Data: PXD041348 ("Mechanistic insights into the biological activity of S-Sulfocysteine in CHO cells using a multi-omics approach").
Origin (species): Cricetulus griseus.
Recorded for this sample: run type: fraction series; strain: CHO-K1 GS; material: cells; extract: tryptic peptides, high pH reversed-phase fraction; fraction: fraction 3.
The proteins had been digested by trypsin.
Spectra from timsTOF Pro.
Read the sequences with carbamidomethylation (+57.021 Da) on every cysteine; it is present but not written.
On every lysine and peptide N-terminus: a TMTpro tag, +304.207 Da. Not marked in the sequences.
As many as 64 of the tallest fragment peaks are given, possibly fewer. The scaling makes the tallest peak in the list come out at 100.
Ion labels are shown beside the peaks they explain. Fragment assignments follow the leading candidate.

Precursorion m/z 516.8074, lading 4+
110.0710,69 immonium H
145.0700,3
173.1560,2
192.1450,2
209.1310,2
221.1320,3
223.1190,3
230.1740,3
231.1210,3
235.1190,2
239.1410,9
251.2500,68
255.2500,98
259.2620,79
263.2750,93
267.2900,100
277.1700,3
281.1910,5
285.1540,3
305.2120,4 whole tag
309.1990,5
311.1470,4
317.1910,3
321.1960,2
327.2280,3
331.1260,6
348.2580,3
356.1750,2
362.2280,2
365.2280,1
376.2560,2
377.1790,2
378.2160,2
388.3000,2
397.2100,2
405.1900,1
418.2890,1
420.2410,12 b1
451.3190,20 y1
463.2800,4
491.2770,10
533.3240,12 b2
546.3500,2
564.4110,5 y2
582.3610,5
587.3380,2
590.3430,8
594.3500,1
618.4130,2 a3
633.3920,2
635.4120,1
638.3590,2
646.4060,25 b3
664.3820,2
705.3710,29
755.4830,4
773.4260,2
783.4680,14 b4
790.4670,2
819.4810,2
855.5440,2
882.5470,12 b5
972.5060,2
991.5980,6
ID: DLLHVHPESPALK
Reliability: almost certain, 99%
Modifications: only the fixed ones | Calculated mass: 2063.2025 Da | Matched intensity: 22% | Residues the ladder does not order: H6-A11